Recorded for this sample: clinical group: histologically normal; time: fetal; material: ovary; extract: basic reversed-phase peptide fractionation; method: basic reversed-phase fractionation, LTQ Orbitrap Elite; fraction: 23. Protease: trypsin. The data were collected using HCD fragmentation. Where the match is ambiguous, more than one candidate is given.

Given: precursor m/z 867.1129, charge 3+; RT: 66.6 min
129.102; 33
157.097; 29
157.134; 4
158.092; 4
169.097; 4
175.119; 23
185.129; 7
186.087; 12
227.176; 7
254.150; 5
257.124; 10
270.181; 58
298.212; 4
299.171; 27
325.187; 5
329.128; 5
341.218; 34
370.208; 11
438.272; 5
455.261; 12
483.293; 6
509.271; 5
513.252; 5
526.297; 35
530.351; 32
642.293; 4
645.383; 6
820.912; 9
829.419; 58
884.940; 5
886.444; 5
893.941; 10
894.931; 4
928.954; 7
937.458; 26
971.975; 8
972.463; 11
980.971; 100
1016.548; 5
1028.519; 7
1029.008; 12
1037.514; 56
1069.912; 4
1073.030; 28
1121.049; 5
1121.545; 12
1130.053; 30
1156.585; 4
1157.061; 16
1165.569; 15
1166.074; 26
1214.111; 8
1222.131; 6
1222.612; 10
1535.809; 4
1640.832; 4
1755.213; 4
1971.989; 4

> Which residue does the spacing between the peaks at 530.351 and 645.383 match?
Gap of 115.032 observed, consistent with residue mass 115.027 for aspartate (D).

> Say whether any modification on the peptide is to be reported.
Yes, modified as follows: carbamylation on the N-terminus and carbamidomethylation on C12.

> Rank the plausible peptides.
(carb)-IIANALSSEPAC(cam)LAEIEEDKARR
ID confidence: 99%
Other contenders: none in contention

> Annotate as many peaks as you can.
129.102 (a1), 157.097 (b1), 157.134 (IA-28 internal), 158.092 (y1-17), 169.097 (PA internal), 175.119 (y1), 185.129 (IA internal), 186.087 (AN internal), 257.124 (ANA internal), 270.181 (b2), 299.171 (IAN internal), 329.128 (PAC(cam) internal), 341.218 (b3), 370.208 (IANA internal), 455.261 (b4), 509.271 (b5-17), 513.252 (PAC(cam)LA internal), 526.297 (b5), 530.351 (y4), 642.293 (PAC(cam)LAE internal), 645.383 (y5), 820.912 (y14-17^2), 829.419 (y14^2), 884.940 (y15-18^2), 886.444 (y7-17), 893.941 (y15^2), 937.458 (y16^2), 971.975 (y17-18^2), 972.463 (y17-17^2), 980.971 (y17^2), 1016.548 (y8), 1029.008 (y18-17^2), 1037.514 (y18^2), 1073.030 (y19^2), 1121.049 (y20-18^2), 1121.545 (y20-17^2), 1130.053 (y20^2), 1157.061 (y21-17^2), 1165.569 (y21^2), 1166.074 (y21^2 13C)